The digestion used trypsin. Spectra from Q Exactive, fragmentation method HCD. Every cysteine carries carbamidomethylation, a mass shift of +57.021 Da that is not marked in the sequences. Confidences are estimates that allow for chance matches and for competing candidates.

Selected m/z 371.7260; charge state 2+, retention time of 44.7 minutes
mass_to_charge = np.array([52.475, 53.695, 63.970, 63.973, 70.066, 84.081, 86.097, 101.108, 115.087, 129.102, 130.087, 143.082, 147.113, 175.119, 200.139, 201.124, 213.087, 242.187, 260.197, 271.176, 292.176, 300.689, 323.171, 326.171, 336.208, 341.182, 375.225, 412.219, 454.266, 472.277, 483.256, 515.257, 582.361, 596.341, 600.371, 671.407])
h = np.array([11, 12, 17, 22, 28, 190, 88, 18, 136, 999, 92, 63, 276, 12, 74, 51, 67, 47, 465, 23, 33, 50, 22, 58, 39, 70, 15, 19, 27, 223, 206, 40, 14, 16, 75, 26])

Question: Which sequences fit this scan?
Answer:
  AAKPDIK	99%

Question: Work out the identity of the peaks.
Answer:
  147.113 y1 +K
  260.197 y2 +I
  375.225 y3 +D
  472.277 y4 +P
  600.371 y5 +K
  300.689 y5(2+)
  671.407 y6 +A
  336.208 y6(2+)
  143.082 b2 +AA
  271.176 b3 +K
  483.256 b5 +PD
  596.341 b6 +I
  129.102 y1-18
  130.087 y1-17
  242.187 y2-18
  454.266 y4-18
  582.361 y5-18
  292.176 y5-17(2+)
  115.087 a2
  200.139 internal-AK
  213.087 internal-PD
  326.171 internal-PDI
  341.182 internal-KPD
  412.219 internal-AKPD
  70.066 Imm-P
  84.081 Imm-K-17
  86.097 Imm-L/I
  101.108 Imm-K

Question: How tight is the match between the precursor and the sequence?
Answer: That is an error of -1.4 ppm, since the calculated m/z is 371.7265.

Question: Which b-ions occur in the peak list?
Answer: b2, b3, b5 and b6.